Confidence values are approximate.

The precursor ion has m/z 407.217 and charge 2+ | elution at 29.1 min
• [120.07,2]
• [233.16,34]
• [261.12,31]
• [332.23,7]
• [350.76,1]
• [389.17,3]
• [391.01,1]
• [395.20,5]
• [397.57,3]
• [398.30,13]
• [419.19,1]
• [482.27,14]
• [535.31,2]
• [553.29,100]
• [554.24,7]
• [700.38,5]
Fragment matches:
395.20 → y3
482.27 → y4
553.29 → y5
700.38 → y6
261.12 → b2
332.23 → b3
419.19 → b4
535.31 → y5-H2O
233.16 → a2
398.30 → precursor-H2O++
120.07 → immonium F
554.24 → y5 isotope
Leading candidate: LFASGYR 99%
Modifications: none
Calculated monoisotopic mass: 812.4181 Da
Cleavages seen: 4 of 6
Species: Haloferax volcanii
Observed mass: 812.419 Da
Stretches of unproven order: G5-R7

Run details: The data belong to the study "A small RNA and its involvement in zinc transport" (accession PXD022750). Sample from Haloferax volcanii. The study characterises the small RNA s479 of the halophilic archaeon Haloferax volcanii by comparing a s479 deletion strain with the wild type. Triplicate cultures of each strain were split into cytosolic and membrane fractions, and each fraction was analysed by label-free GeLC-MS/MS to find proteins under s479 control. Recorded for this sample: strain: H66; genotype: wild type; material: cells; extract: cytosolic fraction; medium: Hv-Ca medium with uracil; time: exponential phase (OD650 0.6-0.74). Protein digestion was performed with trypsin. The peptide ions were fragmented by CID; the mass spectrometer was LTQ Orbitrap Velos. Fragments were measured at unit resolution, so match them within 0.5 m/z.